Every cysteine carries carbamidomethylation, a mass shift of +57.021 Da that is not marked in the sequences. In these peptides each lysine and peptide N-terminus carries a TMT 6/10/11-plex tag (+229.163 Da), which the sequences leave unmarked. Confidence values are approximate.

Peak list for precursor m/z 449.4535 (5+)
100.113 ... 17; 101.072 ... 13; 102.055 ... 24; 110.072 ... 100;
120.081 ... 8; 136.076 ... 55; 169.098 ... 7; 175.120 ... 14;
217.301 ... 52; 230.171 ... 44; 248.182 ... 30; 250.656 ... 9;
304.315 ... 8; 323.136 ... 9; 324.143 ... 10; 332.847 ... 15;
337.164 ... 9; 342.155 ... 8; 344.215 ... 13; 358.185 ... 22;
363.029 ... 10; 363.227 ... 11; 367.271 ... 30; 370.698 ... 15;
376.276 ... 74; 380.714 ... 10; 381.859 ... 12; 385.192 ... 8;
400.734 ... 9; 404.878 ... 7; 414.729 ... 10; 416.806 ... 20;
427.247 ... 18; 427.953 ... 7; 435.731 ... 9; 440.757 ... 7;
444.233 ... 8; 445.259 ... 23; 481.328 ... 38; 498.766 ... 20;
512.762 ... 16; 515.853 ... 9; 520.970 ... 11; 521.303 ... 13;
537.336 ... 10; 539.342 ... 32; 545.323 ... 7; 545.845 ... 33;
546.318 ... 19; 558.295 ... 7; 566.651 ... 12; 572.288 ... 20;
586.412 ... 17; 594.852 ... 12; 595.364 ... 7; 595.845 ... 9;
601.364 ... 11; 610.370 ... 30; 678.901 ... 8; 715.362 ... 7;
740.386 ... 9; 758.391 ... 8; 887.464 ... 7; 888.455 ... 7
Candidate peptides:
1. NTTHGFHEEEVKK, secure
Modified residues: only the fixed ones; Theoretical neutral mass: 2242.2315 Da; Precursor mass error: -0.2 ppm; Matched intensity: 52%; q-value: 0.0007; Protein match: Ethylmalonyl-CoA decarboxylase (Echdc1, Q6AYG5); Protein positions: 25-37; Precursor neutral mass: 2242.231 Da; Order not fixed by the main ion series: none
Labelled peaks:
E immonium	102.055
H immonium	110.072
F immonium	120.081
tag ion	230.171
internal HGF	342.155
b1	344.215
y2^2+	367.271
b5^2+	370.698
y1	376.276
b8^3+	385.192
y3^2+	416.806
b2-H2O	427.247
b6^2+	444.233
b2	445.259
y4^2+	481.328
b7^2+	512.762
y9^3+	520.970
y9^3+ isotope	521.303
y5-NH3^2+	537.336
y5^2+	545.845
y10^3+	566.651
y6-H2O^2+	601.364
y6^2+	610.370
y7^2+	678.901
b5	740.386
b6	887.464

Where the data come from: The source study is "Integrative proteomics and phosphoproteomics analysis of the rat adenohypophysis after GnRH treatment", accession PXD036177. The sample material stems from Rattus norvegicus. Adenohypophysis lysed in 8 M urea, reduced, alkylated, trypsin digested, TMT labelled, high-pH reverse-phase fractionated, IMAC phosphopeptide enrichment; EASY-nLC 1200 nanoLC coupled to Q Exactive HF-X, DDA, MaxQuant. The proteins were cleaved with trypsin. Acquired with HCD fragmentation.